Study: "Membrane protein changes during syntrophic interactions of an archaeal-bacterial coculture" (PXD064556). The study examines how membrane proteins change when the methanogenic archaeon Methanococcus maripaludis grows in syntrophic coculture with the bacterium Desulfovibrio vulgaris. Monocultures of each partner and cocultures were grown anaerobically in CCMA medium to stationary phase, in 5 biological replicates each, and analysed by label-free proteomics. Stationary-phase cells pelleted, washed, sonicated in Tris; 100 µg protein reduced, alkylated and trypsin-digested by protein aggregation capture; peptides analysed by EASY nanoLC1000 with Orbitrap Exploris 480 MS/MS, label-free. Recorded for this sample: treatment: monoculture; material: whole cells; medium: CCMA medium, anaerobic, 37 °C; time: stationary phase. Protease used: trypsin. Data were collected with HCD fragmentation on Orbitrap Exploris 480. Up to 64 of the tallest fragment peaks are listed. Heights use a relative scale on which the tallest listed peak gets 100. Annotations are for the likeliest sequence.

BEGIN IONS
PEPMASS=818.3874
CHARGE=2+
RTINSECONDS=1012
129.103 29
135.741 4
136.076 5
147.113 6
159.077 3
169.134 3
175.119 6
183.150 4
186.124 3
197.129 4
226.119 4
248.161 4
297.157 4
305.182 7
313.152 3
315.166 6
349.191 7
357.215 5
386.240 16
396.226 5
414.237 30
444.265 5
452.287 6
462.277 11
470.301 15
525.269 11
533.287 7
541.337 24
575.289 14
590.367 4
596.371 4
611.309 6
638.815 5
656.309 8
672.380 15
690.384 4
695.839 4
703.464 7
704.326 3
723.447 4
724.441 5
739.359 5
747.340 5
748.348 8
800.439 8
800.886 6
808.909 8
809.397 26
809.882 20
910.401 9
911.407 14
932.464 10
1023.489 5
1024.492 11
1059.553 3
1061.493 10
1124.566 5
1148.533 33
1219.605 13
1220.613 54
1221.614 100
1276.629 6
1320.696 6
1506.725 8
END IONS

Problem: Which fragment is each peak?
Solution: 147.113: y1 +K, 248.161: y2 +T, 305.182: y3 +G, 525.269: y5 +GY, 656.309: y6 +M, 932.464: y8 +IY, 1061.493: y9 +E, 1148.533: y10 +S, 1276.629: y11 +K, 638.815: y11++, 695.839: y12++ +N, 739.359: y13++ +S, 159.077: b2 +GT, 704.326: b7, 129.103: y1-H2O, 809.882: precursor-NH3++, 136.076: imm(Y)

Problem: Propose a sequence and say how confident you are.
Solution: GTSNKSEIYMGYGTK - almost certain, 99%

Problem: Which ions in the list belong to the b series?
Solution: b2 and b7.

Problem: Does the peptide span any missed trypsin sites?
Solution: 1 found, after K5.